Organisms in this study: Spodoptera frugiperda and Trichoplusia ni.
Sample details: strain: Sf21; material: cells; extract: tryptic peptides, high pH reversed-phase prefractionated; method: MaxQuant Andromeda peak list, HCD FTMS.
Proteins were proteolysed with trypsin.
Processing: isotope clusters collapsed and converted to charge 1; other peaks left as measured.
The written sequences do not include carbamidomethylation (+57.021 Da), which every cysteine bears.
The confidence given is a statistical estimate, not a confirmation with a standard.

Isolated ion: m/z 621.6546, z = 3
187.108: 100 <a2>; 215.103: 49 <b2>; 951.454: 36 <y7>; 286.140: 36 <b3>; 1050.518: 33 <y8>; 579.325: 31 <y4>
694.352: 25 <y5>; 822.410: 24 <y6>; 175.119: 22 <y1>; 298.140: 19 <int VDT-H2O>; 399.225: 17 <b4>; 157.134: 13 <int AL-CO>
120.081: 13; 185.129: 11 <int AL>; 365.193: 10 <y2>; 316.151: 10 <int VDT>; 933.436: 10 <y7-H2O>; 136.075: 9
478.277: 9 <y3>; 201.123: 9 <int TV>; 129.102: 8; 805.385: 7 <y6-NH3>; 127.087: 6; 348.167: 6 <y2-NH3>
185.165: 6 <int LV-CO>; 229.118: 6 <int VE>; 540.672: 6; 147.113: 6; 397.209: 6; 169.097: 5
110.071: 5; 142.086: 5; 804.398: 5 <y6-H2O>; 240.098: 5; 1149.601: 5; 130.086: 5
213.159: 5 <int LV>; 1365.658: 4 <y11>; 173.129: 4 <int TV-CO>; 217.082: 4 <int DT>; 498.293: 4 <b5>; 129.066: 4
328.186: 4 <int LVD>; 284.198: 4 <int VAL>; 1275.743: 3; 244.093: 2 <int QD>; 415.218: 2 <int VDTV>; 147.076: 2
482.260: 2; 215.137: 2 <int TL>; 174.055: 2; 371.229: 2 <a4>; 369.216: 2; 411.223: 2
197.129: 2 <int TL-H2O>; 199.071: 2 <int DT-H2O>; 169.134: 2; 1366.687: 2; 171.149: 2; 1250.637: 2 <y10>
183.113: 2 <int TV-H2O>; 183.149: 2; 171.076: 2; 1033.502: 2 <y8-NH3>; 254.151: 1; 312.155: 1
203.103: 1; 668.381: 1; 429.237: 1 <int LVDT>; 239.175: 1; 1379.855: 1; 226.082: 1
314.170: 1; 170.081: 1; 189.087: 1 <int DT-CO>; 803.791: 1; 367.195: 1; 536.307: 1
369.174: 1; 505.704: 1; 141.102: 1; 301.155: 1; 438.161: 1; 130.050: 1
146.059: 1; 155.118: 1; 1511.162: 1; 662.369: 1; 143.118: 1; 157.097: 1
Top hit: DVALVDTVVEQDTLW[Trp->Kynurenin]R, high
Mods: oxidation to kynurenine on W15
Cleavages seen: 13 of 15
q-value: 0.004
Measured neutral mass: 1861.942 Da
Order taken from the database: D1-V2, T7-V8